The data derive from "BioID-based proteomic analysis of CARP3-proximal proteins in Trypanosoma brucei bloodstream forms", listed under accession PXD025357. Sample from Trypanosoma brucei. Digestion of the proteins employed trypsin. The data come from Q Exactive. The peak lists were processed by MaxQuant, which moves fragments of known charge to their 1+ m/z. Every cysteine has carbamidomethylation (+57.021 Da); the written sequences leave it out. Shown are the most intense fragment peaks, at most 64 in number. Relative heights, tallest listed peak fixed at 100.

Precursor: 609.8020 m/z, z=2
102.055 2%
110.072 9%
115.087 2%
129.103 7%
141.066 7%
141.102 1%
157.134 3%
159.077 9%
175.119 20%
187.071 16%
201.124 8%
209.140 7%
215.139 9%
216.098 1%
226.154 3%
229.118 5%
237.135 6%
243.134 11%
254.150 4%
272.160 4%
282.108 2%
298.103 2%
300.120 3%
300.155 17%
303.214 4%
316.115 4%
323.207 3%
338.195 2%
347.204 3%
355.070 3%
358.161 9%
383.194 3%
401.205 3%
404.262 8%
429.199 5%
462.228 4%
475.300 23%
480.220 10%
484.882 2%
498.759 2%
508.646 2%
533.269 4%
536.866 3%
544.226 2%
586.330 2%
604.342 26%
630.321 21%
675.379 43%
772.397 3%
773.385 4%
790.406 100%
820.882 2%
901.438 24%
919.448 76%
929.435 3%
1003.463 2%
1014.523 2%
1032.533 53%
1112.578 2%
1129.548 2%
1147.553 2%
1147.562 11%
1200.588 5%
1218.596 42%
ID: ADLEDAEATKR, probability 0.99
Modified residues: none
Monoisotopic mass: 1217.5888 Da
Precursor error: +0.5 ppm
Bond coverage: 10 of 10
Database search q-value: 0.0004
Protein match: 73 kDa paraflagellar rod protein (PFRC, Q26789)
Position in protein: 290-300
Species: Trypanosoma brucei
Neutral mass: 1217.589 Da
Fragment annotation:
175.12 → y1
303.21 → y2
404.26 → y3
475.30 → y4
604.34 → y5
675.38 → y6
338.20 → y6^2
790.41 → y7
919.45 → y8
1032.53 → y9
1147.56 → y10
187.07 → b2
300.16 → b3
429.20 → b4
544.23 → b5
586.33 → y5-18
772.40 → y7-18
773.39 → y7-17
901.44 → y8-18
1014.52 → y9-18
1129.55 → y10-18
159.08 → a2
272.16 → a3
401.21 → a4
1218.60 → p
201.12 → internal DL-28
215.14 → internal LE-28
229.12 → internal DL
243.13 → internal LE
298.10 → internal EDA-18
316.12 → internal EDA
358.16 → internal DLE
102.06 → E immonium